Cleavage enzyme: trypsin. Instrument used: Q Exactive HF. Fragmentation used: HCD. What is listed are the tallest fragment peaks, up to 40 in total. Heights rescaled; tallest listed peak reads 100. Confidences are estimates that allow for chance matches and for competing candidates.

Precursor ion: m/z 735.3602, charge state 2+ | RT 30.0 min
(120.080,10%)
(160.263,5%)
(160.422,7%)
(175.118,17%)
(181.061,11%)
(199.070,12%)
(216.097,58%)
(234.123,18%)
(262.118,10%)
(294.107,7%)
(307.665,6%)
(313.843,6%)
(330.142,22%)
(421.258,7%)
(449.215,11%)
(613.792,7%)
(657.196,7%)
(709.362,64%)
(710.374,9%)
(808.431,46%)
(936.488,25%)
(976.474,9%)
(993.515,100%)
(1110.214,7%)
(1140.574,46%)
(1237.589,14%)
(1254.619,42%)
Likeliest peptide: SQNFGQVSNSFVR
Match confidence: firm
Monoisotopic mass: 1468.7059 Da
Error: -0.0 ppm
Share of listed intensity explained: 86%
Bonds covered: 8 of 12
Order not fixed by the main ion series: S1-Q2, S8-S10, F11-V12
Ion assignments: 993.515 [y9]; 709.362 [y6]; 216.097 [b2]; 808.431 [y7]; 1140.574 [y10]; 1254.619 [y11]; 936.488 [y8]; 330.142 [b3]; 234.123 [internal NF-CO]; 175.118 [y1]; 1237.589 [y11-NH3]; 199.070 [b2-NH3]; 262.118 [internal NF]; 120.080 [F immonium]; 976.474 [y9-NH3]; 421.258 [y3]